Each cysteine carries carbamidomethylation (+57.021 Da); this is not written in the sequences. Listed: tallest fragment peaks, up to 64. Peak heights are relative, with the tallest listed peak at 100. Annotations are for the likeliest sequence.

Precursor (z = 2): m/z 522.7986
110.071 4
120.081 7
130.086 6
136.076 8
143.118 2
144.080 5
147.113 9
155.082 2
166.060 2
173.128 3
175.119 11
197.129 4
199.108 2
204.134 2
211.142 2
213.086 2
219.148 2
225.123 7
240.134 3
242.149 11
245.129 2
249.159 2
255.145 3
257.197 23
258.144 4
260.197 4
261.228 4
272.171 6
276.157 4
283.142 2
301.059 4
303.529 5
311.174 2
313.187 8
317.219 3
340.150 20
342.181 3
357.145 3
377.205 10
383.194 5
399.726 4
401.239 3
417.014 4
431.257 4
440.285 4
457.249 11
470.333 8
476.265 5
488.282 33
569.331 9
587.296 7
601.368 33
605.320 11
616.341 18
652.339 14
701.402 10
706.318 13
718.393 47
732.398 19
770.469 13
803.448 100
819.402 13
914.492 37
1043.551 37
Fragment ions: 147.113 = y1 +K | 260.197 = y2 +L | 317.219 = y3 +G | 431.257 = y5 +GG | 488.282 = y6 +G | 601.368 = y7 +I | 732.398 = y8 +M | 803.448 = y9 +A | 242.149 = b2 +LQ | 313.187 = b3 +A | 130.086 = y1-NH3 | 225.123 = b2-NH3 | 245.129 = int. MI
First choice: LQAMIGGGGLK
Confidence: almost certain
Other possibilities: nothing close
Calculated monoisotopic mass: 1043.5798 Da; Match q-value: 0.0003

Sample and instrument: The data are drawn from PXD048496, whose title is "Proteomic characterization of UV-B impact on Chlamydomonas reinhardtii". Source organism: Chlamydomonas reinhardtii. The sample: material: cells, membrane-enriched pellet; treatment: UV-B; time: 16 h; medium: High Salt Medium. Protease: trypsin. The instrument in this experiment was Q Exactive HF.